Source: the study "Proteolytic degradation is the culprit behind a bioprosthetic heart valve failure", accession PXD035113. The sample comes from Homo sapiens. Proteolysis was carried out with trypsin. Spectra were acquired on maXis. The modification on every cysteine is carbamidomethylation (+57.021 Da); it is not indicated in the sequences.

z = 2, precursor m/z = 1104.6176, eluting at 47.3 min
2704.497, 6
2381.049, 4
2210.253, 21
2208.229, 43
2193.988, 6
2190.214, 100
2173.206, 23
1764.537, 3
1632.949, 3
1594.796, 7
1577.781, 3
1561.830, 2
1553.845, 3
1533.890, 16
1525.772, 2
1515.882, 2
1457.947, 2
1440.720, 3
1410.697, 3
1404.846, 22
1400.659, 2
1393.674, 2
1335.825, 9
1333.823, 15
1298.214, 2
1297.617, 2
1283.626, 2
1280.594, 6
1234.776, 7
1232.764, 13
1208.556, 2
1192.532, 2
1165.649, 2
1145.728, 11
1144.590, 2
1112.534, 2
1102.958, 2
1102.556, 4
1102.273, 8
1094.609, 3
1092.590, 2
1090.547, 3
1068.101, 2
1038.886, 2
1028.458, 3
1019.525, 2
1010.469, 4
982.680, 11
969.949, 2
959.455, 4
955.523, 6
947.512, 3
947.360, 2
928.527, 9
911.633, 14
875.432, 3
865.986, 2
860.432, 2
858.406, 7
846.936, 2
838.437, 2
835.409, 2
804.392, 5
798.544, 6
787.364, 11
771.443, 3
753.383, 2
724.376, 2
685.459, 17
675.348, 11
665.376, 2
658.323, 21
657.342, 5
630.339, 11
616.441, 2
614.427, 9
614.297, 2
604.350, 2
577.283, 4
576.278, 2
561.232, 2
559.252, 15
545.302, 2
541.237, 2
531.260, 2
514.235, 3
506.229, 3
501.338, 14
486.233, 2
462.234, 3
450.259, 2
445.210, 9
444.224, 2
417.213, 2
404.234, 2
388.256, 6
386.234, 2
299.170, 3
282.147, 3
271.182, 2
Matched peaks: nothing assigned
Call: not identified